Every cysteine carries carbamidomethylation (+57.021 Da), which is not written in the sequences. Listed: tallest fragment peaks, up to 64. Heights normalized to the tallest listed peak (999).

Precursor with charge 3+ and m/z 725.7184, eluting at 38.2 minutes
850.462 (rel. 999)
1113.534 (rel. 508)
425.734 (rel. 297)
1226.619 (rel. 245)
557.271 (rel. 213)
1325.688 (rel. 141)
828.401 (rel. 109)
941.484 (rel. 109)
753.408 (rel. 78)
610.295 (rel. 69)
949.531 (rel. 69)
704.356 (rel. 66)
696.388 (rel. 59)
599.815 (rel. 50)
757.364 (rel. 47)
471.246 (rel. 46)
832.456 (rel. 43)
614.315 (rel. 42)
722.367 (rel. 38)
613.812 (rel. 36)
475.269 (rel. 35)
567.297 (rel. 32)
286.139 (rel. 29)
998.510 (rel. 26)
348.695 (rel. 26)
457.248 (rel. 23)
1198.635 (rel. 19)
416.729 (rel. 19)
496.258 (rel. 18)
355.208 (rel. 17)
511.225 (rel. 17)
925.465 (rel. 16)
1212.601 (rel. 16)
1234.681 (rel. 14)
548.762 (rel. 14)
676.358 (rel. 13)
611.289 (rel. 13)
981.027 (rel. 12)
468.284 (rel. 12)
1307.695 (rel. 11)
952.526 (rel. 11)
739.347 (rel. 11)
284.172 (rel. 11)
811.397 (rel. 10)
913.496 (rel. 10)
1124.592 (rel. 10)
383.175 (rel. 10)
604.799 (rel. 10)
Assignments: 284.17 = y2, 355.21 = y3, 696.39 = y6, 348.70 = y6 2+, 753.41 = y7, 850.46 = y8, 425.73 = y8 2+, 949.53 = y9, 475.27 = y9 2+, 511.23 = b5, 610.30 = b6, 757.36 = b7, 828.40 = b8, 941.48 = b9, 471.25 = b9 2+, 998.51 = b10, 1113.53 = b11, 557.27 = b11 2+, 1226.62 = b12, 613.81 = b12 2+, 1325.69 = b13, 739.35 = b7-H2O, 548.76 = b11-NH3 2+, 913.50 = a9, 286.14 = internal IGD, 383.18 = internal PGPM, 496.26 = internal PGPML, 567.30 = internal PGPMLA, 614.32 = b12 2+ isotope
Peptide candidates:
1) TSNAHVFAIGDIVPGPMLAHK (confidence 99%)
Mods: none; Molecular formula: C98H155N27O27S; Precursor mass error: +1.3 ppm; Explained intensity: 89%; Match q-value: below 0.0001; Protein: Dihydrolipoyl dehydrogenase (pdhD1, A0A0D8FUU0); Organism: Ferrimicrobium acidiphilum; Order taken from the database: T1-H5, P16-L18, H20-K21

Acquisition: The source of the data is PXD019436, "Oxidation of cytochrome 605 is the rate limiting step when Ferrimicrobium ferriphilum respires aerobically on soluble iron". The specimen is from Ferrimicrobium acidiphilum DSM 19497. Conditions of this sample: strain: DSM 19497; material: cells. Proteins were proteolysed with trypsin. Instrument used: Orbitrap Fusion. Fragmentation used: HCD.